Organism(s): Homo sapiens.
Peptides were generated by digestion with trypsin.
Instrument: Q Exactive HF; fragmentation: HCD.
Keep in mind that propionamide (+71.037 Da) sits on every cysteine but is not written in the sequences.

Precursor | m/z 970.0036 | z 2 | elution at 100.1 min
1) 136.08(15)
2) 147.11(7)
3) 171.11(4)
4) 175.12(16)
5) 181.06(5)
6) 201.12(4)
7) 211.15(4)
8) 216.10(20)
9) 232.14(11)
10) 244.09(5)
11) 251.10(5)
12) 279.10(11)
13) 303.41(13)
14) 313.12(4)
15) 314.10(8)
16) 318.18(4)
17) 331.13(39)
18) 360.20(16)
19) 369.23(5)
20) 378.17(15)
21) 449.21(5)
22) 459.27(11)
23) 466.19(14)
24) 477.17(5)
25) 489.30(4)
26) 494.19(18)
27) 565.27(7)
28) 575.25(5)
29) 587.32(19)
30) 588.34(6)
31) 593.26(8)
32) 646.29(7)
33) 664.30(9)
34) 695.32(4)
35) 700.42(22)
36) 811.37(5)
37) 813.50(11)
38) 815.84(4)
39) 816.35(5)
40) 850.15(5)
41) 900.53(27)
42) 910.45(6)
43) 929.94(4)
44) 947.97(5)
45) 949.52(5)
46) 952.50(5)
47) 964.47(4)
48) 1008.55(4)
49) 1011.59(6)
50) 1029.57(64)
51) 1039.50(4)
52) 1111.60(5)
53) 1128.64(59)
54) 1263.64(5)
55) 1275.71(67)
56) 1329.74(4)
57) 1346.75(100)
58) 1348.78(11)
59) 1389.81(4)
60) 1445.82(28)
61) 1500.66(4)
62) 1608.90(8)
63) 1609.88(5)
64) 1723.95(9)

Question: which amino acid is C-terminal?
It is arginine (R).

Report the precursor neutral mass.
Computed: 1937.993 Da. Method: (m/z − 1.00728) × 2.

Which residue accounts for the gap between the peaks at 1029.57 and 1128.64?
With a residue mass of 99.07, valine (V) matches the gap of 99.07.

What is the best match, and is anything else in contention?
SQDYVAFVESLLQVQGR - very strong, 99%

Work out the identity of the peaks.
- Imm-Y, 136.08
- internal VA, 171.11
- y1, 175.12
- internal SL, 201.12
- b2, 216.10
- y2, 232.14
- internal QD, 244.09
- internal DY-CO, 251.10
- internal DY, 279.10
- b3-H2O, 313.12
- b3-NH3, 314.10
- internal VAF, 318.18
- b3, 331.13
- y3, 360.20
- internal DYV, 378.17
- y4, 459.27
- a4, 466.19
- b4-NH3, 477.17
- b4, 494.19
- b5-H2O, 575.25
- y5, 587.32
- b5, 593.26
- b6-H2O, 646.29
- b6, 664.30
- y6, 700.42
- b7, 811.37
- y7, 813.50
- y8, 900.53
- b8, 910.45
- y9, 1029.57
- y10-NH3, 1111.60
- y10, 1128.64
- y11, 1275.71
- y12-NH3, 1329.74
- y12, 1346.75
- y13, 1445.82
- y14, 1608.90